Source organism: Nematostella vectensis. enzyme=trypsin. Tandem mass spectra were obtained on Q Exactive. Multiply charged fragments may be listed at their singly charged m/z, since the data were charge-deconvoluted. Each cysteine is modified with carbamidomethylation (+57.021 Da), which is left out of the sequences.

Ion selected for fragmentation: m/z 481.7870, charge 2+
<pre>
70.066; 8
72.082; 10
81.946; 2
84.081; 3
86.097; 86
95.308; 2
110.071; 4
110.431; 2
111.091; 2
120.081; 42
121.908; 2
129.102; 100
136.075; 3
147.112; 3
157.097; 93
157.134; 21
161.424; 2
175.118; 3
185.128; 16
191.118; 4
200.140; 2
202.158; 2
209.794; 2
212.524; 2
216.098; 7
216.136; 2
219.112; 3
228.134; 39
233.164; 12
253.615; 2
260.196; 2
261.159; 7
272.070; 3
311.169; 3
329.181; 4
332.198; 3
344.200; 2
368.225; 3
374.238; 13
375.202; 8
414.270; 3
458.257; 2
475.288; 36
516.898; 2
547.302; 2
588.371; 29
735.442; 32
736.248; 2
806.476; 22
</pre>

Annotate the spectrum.
* 84.08 = imm. K-NH3
* 86.10 = imm. L/I
* 120.08 = imm. F
* 129.10 = a1+
* 147.11 = y1+
* 157.10 = b1+
* 191.12 = internal AF-CO
* 200.14 = a2+
* 216.10 = internal TN
* 219.11 = internal AF
* 228.13 = b2+
* 233.16 = internal FI-CO
* 260.20 = y2+
* 261.16 = internal FI
* 311.17 = internal ITN-H2O
* 329.18 = internal ITN
* 332.20 = internal AFI
* 368.23 = y6++
* 374.24 = y3+
* 375.20 = b3+
* 458.26 = y4-NH3+
* 475.29 = y4+
* 588.37 = y5+
* 735.44 = y6+
* 806.48 = y7+

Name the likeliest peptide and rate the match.
(+43.01)-LAFITNLK (prob. 0.90)

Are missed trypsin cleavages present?
None.

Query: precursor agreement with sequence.
-0.2 ppm, based on a calculated m/z of 481.7871.

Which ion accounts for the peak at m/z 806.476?
m/z 806.476 is identified as y7+, representing the last 7 residues (AFITNLK), charge 1+.

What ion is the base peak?
The signal at m/z 129.102 is annotated a1+: the first residue (L), charge 1+, minus CO.